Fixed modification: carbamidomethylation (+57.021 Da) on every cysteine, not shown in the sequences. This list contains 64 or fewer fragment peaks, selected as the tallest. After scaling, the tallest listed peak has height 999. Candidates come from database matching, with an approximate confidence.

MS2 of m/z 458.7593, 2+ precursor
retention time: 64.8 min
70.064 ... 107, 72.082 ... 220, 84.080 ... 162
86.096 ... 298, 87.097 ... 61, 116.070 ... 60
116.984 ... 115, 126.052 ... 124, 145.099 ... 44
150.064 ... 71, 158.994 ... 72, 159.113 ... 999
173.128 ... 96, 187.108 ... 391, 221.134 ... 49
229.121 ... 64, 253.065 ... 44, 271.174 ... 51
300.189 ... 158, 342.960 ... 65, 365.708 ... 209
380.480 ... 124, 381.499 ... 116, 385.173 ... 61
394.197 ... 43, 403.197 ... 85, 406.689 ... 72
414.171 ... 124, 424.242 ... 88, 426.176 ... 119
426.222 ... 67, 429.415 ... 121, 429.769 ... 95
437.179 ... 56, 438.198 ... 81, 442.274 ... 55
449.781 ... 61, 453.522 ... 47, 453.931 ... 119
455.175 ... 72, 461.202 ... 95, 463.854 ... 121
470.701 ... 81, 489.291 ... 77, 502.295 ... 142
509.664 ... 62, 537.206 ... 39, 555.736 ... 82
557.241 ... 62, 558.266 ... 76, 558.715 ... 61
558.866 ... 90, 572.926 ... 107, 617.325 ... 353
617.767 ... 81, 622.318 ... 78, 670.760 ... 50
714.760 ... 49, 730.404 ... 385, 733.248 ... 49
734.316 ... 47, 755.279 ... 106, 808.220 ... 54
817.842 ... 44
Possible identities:
1. SVLDDVLR | 90%
PTMs: none | Molecular formula: C39H69N11O14 | Matched intensity: 44% | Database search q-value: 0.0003 | Organism: Haloferax mediterranei | Order not shown by the fragments: S1-V2, D5-R8
Fragment matches:
70.064 ... 107 [?], 72.082 ... 220 [Imm-V], 84.080 ... 162 [?]
86.096 ... 298 [Imm-L/I], 87.097 ... 61 [Imm-L/I isotope], 116.070 ... 60 [?]
116.984 ... 115 [?], 126.052 ... 124 [?], 145.099 ... 44 [?]
150.064 ... 71 [?], 158.994 ... 72 [?], 159.113 ... 999 [a2]
173.128 ... 96 [?], 187.108 ... 391 [b2], 221.134 ... 49 [?]
229.121 ... 64 [?], 253.065 ... 44 [?], 271.174 ... 51 [y2-NH3]
300.189 ... 158 [b3], 342.960 ... 65 [?], 365.708 ... 209 [y6^2+]
380.480 ... 124 [?], 381.499 ... 116 [?], 385.173 ... 61 [?]
394.197 ... 43 [?], 403.197 ... 85 [?], 406.689 ... 72 [?]
414.171 ... 124 [?], 424.242 ... 88 [?], 426.176 ... 119 [?]
426.222 ... 67 [?], 429.415 ... 121 [?], 429.769 ... 95 [?]
437.179 ... 56 [?], 438.198 ... 81 [?], 442.274 ... 55 [?]
449.781 ... 61 [?], 453.522 ... 47 [?], 453.931 ... 119 [?]
455.175 ... 72 [?], 461.202 ... 95 [?], 463.854 ... 121 [?]
470.701 ... 81 [?], 489.291 ... 77 [?], 502.295 ... 142 [y4]
509.664 ... 62 [?], 537.206 ... 39 [?], 555.736 ... 82 [?]
557.241 ... 62 [?], 558.266 ... 76 [?], 558.715 ... 61 [?]
558.866 ... 90 [?], 572.926 ... 107 [?], 617.325 ... 353 [y5]
617.767 ... 81 [?], 622.318 ... 78 [?], 670.760 ... 50 [?]
714.760 ... 49 [?], 730.404 ... 385 [y6], 733.248 ... 49 [?]
734.316 ... 47 [?], 755.279 ... 106 [?], 808.220 ... 54 [?]
817.842 ... 44 [?]

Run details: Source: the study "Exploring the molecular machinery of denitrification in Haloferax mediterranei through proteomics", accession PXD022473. Organism(s): Haloferax mediterranei ATCC 33500. Experimental condition: strain: R-4 (ATCC 33500); material: membrane fraction (detergent micelles); genotype: wild type; treatment: anaerobic with 50 mM nitrate (denitrifying); time: 6 days anaerobic incubation; medium: 20% salt water with 0.5% yeast extract; extract: Triton X-100 solubilised membrane proteins; method: reversed-phase peptide LC, positive ESI QTOF, Auto MS/MS. The proteins had been digested by trypsin. These are CID spectra.